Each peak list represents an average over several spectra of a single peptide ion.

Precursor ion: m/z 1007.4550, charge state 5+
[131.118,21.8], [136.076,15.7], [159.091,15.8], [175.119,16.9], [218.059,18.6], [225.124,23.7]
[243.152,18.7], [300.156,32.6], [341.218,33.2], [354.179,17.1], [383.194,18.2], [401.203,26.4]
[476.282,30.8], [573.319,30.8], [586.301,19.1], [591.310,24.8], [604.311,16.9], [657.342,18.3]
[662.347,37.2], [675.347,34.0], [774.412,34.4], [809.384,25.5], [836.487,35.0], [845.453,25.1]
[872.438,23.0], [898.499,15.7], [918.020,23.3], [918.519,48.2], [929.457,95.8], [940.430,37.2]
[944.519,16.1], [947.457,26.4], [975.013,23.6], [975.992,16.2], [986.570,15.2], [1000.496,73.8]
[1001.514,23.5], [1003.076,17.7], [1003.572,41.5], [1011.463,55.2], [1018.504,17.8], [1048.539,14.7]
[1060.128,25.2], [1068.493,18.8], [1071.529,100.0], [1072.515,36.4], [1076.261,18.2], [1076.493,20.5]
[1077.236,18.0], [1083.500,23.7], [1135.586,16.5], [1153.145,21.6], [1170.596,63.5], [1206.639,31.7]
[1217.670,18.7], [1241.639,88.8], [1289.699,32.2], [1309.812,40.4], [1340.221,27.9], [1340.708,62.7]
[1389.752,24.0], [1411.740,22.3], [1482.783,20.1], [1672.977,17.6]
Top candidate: ADLTGC(+57.02)NPGWGC(+57.02)EGAINHQLAAYELTHTVTHNQGNYAAMM(+15.99)ADTISR
Chance of being right: 0.55
Other candidates: another sequence or form (confidence 0.45)
Fragment ions: 1011.463 -> y9 | 662.347 -> y6 | 940.430 -> y8 | 300.156 -> b3 | 476.282 -> y4 | 401.203 -> b4 | 947.457 -> y9-CH4SO | 809.384 -> y7 | 591.310 -> y5 | 383.194 -> b4-H2O | 1018.504 -> y10-CH4SO | 175.119 -> y1 | 159.091 -> imm. W | 136.076 -> imm. Y

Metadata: Derived from Escherichia coli. These are HCD spectra.